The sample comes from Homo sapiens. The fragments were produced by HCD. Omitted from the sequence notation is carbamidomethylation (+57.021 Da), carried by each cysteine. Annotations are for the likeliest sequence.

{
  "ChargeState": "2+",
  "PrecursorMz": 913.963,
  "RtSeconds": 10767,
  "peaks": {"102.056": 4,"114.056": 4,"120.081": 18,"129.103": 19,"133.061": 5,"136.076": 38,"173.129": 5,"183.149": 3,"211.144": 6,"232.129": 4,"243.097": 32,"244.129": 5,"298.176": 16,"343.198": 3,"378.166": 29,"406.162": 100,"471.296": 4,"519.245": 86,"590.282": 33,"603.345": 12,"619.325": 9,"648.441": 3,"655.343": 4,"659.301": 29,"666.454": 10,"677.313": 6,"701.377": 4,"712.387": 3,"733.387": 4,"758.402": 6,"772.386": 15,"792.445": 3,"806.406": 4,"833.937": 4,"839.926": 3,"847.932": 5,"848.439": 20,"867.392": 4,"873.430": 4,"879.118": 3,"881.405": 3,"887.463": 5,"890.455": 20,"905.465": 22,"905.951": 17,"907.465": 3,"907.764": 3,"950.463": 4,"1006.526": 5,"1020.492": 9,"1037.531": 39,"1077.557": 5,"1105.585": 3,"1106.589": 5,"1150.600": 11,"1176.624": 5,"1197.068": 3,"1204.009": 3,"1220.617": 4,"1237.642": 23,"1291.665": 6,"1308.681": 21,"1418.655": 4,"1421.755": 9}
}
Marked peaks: 102.056 -> imm. E | 114.056 -> b1 | 120.081 -> imm. F | 133.061 -> y1 | 136.076 -> imm. Y | 232.129 -> y2 | 243.097 -> b2 | 244.129 -> int(KD) | 343.198 -> y3-NH3 | 378.166 -> a3 | 406.162 -> b3 | 471.296 -> int(KDKV) | 519.245 -> b4 | 590.282 -> b5 | 603.345 -> y5 | 619.325 -> y11++ | 659.301 -> b6-H2O | 677.313 -> b6 | 772.386 -> b7-H2O | 847.932 -> b15++ | 848.439 -> y15-H2O++ | 873.430 -> y8-NH3 | 890.455 -> y8 | 1020.492 -> y9-NH3 | 1037.531 -> y9 | 1150.600 -> y10 | 1220.617 -> y11-NH3 | 1237.642 -> y11 | 1308.681 -> y12 | 1421.755 -> y13
ID: (ac)-AEYLASIFGTEKDKVN
P(correct): 99%
Chemical formula: C82H127N19O28
Observed mass: 1825.911 Da
Order not shown by the fragments: G9-E11, K12-K14